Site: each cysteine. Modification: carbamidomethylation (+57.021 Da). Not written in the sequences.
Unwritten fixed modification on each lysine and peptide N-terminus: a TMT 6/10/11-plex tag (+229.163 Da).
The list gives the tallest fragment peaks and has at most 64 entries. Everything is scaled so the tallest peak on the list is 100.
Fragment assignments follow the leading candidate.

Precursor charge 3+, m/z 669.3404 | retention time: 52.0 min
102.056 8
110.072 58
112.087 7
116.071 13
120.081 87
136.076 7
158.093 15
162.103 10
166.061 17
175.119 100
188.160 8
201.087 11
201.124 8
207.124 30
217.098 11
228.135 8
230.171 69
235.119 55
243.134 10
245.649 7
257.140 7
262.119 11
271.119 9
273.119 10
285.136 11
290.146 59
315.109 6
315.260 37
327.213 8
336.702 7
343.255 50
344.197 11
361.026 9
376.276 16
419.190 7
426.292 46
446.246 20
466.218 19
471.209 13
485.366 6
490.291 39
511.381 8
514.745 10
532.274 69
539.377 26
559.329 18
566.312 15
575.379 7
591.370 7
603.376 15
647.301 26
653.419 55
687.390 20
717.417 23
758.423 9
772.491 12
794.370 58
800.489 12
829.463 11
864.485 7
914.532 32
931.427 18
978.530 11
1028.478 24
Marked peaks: 102.056: imm. E, 110.072: imm. H, 112.087: imm. R-NH3, 120.081: imm. F, 158.093: y_1-NH3, 175.119: y_1, 207.124: internal-PH-CO, 228.135: internal-IN, 230.171: tag ion, 235.119: internal-PH, 243.134: internal-LE, 257.140: internal-HF-CO, 262.119: internal-NF, 273.119: y_2-NH3, 285.136: internal-HF, 290.146: y_2, 315.260: a_1, 343.255: b_1, 419.190: y_3, 426.292: b_2-CH4SO, 466.218: y_7++, 490.291: b_2, 514.745: y_8++, 532.274: y_4, 539.377: b_3-CH4SO, 575.379: a_3, 603.376: b_3, 647.301: y_5, 653.419: b_4-CH4SO, 717.417: b_4, 794.370: y_6, 800.489: b_5-CH4SO, 864.485: b_5, 914.532: b_6-CH4SO, 931.427: y_7, 978.530: b_6, 1028.478: y_8
Possible peptides: {"IM[Oxidation]INFNPHFDLEDR": "99%"}
Theoretical neutral mass: 2004.9930 Da
Error: +3.2 ppm
Matched intensity: 79%
Backbone bonds with an ion: 13 of 13
Organism: Mus musculus
Precursor neutral mass: 2004.999 Da

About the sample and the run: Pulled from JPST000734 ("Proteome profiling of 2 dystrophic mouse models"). The sample derives from Mus musculus. Experimental condition: strain: C57BL/6 background; material: tibialis anterior muscle; health: mixed: healthy and Duchenne muscular dystrophy models; time: 80 weeks of age; multiplexed genotypes: wild type, mdx, mdx52 (3 mice each); fraction: IEF fraction 60. The enzyme used for digestion was trypsin. The fragmentation method was HCD, and the measurements were made on Q Exactive.